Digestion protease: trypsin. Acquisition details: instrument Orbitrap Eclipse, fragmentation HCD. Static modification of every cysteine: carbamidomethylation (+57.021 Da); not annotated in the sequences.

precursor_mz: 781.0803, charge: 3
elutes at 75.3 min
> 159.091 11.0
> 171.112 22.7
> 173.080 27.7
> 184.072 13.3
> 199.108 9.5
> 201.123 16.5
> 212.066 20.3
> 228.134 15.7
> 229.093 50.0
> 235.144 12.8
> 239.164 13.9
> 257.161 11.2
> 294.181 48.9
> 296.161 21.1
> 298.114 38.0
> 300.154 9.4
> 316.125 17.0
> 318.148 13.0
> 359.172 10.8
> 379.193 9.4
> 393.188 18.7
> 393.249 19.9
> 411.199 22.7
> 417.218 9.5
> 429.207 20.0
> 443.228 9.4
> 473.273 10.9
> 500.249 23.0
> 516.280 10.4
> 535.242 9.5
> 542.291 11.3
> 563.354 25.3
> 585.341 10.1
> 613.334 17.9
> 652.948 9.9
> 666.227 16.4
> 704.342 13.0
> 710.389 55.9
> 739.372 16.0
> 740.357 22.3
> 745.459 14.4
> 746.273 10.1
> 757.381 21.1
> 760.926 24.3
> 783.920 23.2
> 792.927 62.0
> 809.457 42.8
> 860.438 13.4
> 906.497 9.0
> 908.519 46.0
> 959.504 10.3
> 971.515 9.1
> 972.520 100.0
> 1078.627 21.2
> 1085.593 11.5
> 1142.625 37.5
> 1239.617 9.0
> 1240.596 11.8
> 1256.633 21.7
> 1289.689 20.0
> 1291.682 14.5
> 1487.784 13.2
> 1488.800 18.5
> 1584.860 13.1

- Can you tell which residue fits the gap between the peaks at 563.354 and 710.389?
  The gap comes to 147.035. The residue that fits is methionine (M) with oxidation, residue mass 147.035.

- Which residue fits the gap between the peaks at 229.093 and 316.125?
  Taking the difference yields 87.032, in agreement with serine (S), residue mass 87.032.

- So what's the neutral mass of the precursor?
  Result 2340.219 Da; calc: (m/z − 1.00728) × 3.

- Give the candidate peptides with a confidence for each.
  NNSLLNTPPTFGIYVM(+15.99)GLVFK
Confidence in the match: 0.99

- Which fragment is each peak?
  {"int. GI": 171.112, "int. TP": 199.108, "int. SL": 201.123, "b2-NH3": 212.066, "int. LN": 228.134, "b2": 229.093, "y2": 294.181, "int. TPP": 296.161, "b3-H2O": 298.114, "b3": 316.125, "int. M(+15.99)GL": 318.148, "y3": 393.249, "b4-H2O": 411.199, "int. VM(+15.99)GL": 417.218, "b4": 429.207, "int. PPTF": 443.228, "int. PPTFG": 500.249, "int. PTFGI": 516.280, "b5": 542.291, "y5": 563.354, "int. PPTFGI": 613.334, "y6": 710.389, "b7-H2O": 739.372, "b7-NH3": 740.357, "y7-CH4SO": 745.459, "b7": 757.381, "y14-CH4SO(2+)": 760.926, "y14-H2O(2+)": 783.920, "y14(2+)": 792.927, "y7": 809.457, "y8-CH4SO": 908.519, "y8": 972.520, "y10-CH4SO": 1078.627, "y9": 1085.593, "y10": 1142.625, "b12": 1256.633, "y11": 1289.689, "y13": 1487.784, "y13+i": 1488.800, "y14": 1584.860}

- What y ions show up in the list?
  y2, y3, y5, y6, y7, y8, y9, y10, y11, y13 and y14.

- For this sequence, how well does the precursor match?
  Taking 781.0802 as the calculated m/z, the error equals +0.1 ppm.

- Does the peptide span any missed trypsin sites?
  It has none.